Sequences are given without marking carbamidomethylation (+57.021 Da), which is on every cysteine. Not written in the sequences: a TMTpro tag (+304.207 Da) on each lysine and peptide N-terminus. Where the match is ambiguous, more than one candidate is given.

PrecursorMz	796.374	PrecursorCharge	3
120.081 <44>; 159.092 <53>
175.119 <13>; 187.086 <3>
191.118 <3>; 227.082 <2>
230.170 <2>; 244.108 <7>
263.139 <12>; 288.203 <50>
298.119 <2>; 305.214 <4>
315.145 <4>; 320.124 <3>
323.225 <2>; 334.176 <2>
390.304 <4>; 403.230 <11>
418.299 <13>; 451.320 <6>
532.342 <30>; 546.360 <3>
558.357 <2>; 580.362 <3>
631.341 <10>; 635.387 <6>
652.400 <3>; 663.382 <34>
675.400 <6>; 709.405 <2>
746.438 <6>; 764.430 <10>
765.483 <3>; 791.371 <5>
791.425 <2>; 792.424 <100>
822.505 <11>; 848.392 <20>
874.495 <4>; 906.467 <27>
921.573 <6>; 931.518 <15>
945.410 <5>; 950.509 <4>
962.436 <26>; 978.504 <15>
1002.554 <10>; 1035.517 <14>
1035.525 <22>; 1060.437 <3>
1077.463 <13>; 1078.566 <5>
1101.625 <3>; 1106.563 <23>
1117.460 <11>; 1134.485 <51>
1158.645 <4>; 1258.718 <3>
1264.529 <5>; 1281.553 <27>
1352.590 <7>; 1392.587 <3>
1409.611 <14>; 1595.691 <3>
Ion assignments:
175.12	y1 +R
288.20	y2 +I
403.23	y3 +D
631.34	y5 +LD
791.37	y6 +C
848.39	y7 +G
962.44	y8 +N
1077.46	y9 +D
1134.49	y10 +G
1281.55	y11 +F
1352.59	y12 +A
1409.61	y13 +G
1595.69	y14 +W
418.30	b1 +I
532.34	b2 +N
663.38	b3 +M
792.42	b4 +E
978.50	b5 +W
1035.53	b6 +G
1106.56	b7 +A
945.41	y8-NH3
1060.44	y9-NH3
1117.46	y10-NH3
1264.53	y11-NH3
1392.59	y13-NH3
390.30	a1
635.39	a3
764.43	a4
950.51	a5
1078.57	a7
244.11	int WG
315.15	int WGA
320.12	int FGD
120.08	immonium F
159.09	immonium W
305.21	whole tag
Hits:
* INMEWGAFGDNGCLDDIR [99%]
Mods: only the fixed ones
Theoretical neutral mass: 2386.1007 Da
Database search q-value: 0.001
Protein: Hexokinase-1 (Hk1, P05708)
Position in protein: 705-722
Taxon: Rattus norvegicus
Precursor neutral mass: 2386.100 Da

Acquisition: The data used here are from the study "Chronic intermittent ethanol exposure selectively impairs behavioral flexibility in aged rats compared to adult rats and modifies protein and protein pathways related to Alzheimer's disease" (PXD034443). Sampled organism(s): Rattus norvegicus. enzyme=trypsin. Instrument for these spectra: Q Exactive HF.